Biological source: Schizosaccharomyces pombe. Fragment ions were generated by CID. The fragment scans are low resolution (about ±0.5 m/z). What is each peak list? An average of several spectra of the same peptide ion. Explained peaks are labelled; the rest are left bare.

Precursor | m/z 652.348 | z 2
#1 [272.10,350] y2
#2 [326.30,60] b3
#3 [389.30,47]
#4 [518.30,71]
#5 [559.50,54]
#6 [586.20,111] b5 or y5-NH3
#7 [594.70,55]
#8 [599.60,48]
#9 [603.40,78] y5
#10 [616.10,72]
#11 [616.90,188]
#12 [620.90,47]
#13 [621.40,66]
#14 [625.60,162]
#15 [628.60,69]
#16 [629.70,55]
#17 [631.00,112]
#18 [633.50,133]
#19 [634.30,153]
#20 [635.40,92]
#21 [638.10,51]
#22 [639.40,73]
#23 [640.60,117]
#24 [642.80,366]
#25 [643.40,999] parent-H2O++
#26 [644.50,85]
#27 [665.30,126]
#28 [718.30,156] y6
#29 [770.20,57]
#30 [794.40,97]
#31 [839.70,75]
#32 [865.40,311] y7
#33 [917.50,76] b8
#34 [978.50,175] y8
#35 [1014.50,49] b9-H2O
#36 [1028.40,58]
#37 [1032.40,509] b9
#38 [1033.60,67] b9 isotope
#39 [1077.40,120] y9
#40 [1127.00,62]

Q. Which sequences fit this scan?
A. LLVLFDSEDPR
ID confidence: 0.99

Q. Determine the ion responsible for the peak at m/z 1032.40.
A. The ion at m/z 1032.40 is b9, corresponding to the first 9 residues (LLVLFDSED), charge 1+.

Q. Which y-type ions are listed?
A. y2, y5, y6, y7, y8 and y9.